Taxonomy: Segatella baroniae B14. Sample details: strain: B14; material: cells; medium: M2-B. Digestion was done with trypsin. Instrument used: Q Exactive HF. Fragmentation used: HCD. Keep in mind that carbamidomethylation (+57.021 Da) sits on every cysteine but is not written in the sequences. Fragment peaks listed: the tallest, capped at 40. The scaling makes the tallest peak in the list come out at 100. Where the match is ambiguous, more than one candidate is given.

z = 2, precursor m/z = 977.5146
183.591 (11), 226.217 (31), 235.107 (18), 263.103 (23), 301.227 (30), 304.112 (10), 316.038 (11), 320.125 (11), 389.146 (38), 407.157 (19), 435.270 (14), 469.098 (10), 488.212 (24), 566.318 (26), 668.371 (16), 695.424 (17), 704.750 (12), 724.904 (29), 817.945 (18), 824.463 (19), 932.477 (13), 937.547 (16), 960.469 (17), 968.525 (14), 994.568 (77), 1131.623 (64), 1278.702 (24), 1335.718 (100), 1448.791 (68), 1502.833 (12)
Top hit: DFGSVLGFHGLEFILFR
How sure: high
Modifications: none; Calculated mass: 1953.0149 Da; Precursor mass error: -0.1 ppm; Explained intensity: 82%; Neutral mass: 1953.015 Da
Assignments:
235.107  a2
263.103  b2
320.125  b3
389.146  b4-18
407.157  b4
435.270  y3
488.212  b5-18
566.318  y9(2+)
668.371  y11(2+)
695.424  y5
724.904  y12(2+)
817.945  y14(2+)
824.463  y6
937.547  y7
960.469  b9
968.525  parent-18(2+)
994.568  y8
1131.623  y9
1278.702  y10
1335.718  y11
1448.791  y12